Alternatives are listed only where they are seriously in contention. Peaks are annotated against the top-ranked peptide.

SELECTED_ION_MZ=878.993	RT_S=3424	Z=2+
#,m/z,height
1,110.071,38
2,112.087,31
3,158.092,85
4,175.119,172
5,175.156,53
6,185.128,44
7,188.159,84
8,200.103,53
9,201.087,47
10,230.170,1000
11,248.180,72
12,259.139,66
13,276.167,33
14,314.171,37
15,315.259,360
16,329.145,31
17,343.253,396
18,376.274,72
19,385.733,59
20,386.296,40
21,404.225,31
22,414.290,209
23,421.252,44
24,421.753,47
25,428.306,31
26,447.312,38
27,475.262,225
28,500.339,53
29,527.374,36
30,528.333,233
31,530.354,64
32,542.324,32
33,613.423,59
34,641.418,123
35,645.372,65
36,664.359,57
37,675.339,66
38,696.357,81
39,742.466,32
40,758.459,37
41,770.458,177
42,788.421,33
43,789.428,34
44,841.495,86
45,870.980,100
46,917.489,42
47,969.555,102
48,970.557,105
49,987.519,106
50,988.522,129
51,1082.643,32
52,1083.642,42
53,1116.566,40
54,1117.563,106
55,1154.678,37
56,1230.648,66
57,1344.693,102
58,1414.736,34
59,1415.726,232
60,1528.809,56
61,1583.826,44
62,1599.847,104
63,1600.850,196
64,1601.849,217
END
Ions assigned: y1+ +R 175.119, y2+ +T 276.167, y3+ +Q 404.225, y4+ +A 475.262, y6+ +AE 675.339, y7+ +L 788.421, y9+ +AQ 987.519, y10+ +E 1116.566, y13+ +ANL 1414.736, b1+ +[+229.1629]-I 343.253, b2+ +A 414.290, b3+ +N 528.333, b4+ +L 641.418, b5+ +E 770.458, b6+ +A 841.495, b7+ +Q 969.555, b8+ +L 1082.643, y1-NH3+ 158.092, y2-NH3+ 259.139, a1+ 315.259, a2+ 386.296, a3+ 500.339, a4+ 613.423, a5+ 742.466, int(LA) 185.128, int(AQ) 200.103, int(EA) 201.087, int(LEA) 314.171, int(EAQ) 329.145, imm. R-NH3 112.087, whole tag 230.170, b7+ isotope 970.557, y9+ isotope 988.522, b8+ isotope 1083.642
Suggested sequence: [+229.1629]-IANLEAQLAEAQTR
Match probability: 0.99
Lower-ranked matches: n/a
Elemental formula: C72[13C]4H130N21[15N]O25; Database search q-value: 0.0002; Order taken from the database: A9-E10

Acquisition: Enzyme: trypsin.